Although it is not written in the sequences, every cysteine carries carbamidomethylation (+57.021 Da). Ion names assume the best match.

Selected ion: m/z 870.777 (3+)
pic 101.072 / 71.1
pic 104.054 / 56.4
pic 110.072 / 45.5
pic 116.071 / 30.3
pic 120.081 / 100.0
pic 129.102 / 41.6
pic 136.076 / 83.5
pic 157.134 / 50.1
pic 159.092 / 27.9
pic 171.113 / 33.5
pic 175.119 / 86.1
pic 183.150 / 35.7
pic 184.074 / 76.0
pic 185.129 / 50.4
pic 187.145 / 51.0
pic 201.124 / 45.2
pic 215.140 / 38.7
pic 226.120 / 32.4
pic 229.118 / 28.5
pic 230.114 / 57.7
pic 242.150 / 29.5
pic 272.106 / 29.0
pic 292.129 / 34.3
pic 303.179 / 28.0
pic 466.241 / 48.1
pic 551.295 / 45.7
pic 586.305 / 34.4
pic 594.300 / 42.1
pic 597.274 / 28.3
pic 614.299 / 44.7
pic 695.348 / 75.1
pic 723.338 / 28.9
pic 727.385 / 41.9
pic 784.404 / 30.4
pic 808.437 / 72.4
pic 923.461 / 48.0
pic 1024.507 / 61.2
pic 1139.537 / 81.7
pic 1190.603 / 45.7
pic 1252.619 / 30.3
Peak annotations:
y1 +R 175.119
y2 +Q 303.179
y3 +Y 466.241
y4 +Q 594.300
y5 +T 695.348
y6 +L 808.437
y7 +D 923.461
y8 +T 1024.507
y9 +D 1139.537
y10 +L 1252.619
b6 614.299
b7 +I 727.385
b8 +G 784.404
b6-17 597.274
a2 171.113
a6 586.305
int LT-28 187.145
int LD-28 201.124
int LT 215.140
int LD 229.118
int TQ 230.114
int QL 242.150
int QY 292.129
immonium Q 101.072
immonium M 104.054
immonium Y 136.076
Candidate peptides:
* TPMNGIIGMTQLTLDTDLTQYQR (confidence 90%)
Modifications: none; Explained intensity: 67%

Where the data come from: The sample was prepared from Neurospora crassa. Experimental condition: strain: FGSC 2489; genotype: wild type; medium: Vogel's salts, pre-grown on 2% sucrose; treatment: cellobiose; dose: 0.5%; time: 2 minute. Proteolysis: trypsin. The experiment used Q Exactive as its mass spectrometer.